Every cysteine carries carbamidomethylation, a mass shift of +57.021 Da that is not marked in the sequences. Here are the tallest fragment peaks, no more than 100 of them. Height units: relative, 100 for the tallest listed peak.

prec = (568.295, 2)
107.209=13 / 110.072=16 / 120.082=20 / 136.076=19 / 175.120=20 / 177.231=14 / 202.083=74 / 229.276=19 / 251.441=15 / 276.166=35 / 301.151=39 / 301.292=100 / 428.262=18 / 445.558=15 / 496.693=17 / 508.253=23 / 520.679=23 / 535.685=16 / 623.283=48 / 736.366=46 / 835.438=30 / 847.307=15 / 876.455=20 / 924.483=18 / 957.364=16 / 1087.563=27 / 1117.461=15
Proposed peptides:
- SNVVLDTTMR: 99%
Monoisotopic mass: 1134.5703 Da; Intensity explained: 38%; Source protein: Cartilage oligomeric matrix protein (COMP, P49747); Residues: 709-718; Organism: Homo sapiens; Measured neutral mass: 1134.575 Da; Cleavage: one end was not made by the enzyme
Ions assigned: 175.120 y1 | 202.083 b2 | 301.151 b3 | 508.253 y4 | 623.283 y5 | 736.366 y6 | 835.438 y7

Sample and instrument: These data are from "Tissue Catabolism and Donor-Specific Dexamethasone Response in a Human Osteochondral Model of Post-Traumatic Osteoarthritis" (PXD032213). The sample under study is from Homo sapiens. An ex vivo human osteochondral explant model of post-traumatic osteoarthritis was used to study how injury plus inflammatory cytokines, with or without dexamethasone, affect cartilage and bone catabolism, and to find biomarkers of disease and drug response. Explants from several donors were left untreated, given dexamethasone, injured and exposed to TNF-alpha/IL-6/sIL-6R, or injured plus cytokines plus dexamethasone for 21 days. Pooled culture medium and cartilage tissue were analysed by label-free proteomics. Sample details: material: articular cartilage; clinical group: normal (Collins grade 0-1); treatment: no treatment; time: 21 days culture; medium: low-glucose phenol red-free DMEM. Peptides were produced with trypsin as the protease. The spectra come from Q Exactive HF-X, and fragmentation was by HCD.